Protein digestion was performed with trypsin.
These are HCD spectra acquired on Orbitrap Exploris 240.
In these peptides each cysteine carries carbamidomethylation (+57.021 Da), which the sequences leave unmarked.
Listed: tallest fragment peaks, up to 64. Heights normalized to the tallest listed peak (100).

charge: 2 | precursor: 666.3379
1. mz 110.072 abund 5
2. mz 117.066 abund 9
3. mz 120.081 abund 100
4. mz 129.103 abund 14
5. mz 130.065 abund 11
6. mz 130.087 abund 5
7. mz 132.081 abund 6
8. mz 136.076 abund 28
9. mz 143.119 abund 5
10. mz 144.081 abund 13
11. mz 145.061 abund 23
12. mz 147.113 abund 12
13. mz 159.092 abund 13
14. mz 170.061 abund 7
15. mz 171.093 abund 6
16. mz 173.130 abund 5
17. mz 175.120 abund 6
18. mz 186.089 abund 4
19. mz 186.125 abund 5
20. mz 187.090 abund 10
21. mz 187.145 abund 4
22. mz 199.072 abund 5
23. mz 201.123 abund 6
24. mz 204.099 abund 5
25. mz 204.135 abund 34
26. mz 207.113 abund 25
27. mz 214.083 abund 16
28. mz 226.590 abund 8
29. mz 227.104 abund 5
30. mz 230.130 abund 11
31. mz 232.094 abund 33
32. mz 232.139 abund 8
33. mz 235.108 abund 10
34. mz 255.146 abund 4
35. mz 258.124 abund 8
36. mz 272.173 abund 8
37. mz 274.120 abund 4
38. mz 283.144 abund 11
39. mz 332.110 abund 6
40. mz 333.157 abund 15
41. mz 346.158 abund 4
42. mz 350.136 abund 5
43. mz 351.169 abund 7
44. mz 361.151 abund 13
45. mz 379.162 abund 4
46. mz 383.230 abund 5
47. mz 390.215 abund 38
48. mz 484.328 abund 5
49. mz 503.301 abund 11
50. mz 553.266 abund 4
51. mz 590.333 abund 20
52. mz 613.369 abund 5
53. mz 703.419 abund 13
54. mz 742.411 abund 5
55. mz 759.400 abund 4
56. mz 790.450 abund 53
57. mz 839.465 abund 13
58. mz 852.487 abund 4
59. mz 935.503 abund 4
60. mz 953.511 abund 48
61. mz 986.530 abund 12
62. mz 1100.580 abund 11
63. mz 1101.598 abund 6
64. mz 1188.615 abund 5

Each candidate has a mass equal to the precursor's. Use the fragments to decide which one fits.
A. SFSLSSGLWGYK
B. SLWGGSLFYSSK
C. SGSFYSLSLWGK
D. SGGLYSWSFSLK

It's C: SGSFYSLSLWGK. The counts of b and y ions that match are 3 for A, 2 for B, 12 for C and 2 for D.

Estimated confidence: firm
Ion assignments: 147.11 y1, 204.14 y2, 390.22 y3, 503.30 y4, 590.33 y5, 703.42 y6, 790.45 y7, 953.51 y8, 1100.58 y9, 145.06 b2, 232.09 b3, 379.16 b4, 129.10 y1-H2O, 130.09 y1-NH3, 186.13 y2-H2O, 935.50 y8-H2O, 214.08 b3-H2O, 361.15 b4-H2O, 117.07 a2, 204.10 a3, 351.17 a4, 173.13 int(SL-CO), 201.12 int(SL), 207.11 int(SF-CO), 235.11 int(SF), 120.08 imm F, 136.08 imm Y, 159.09 imm W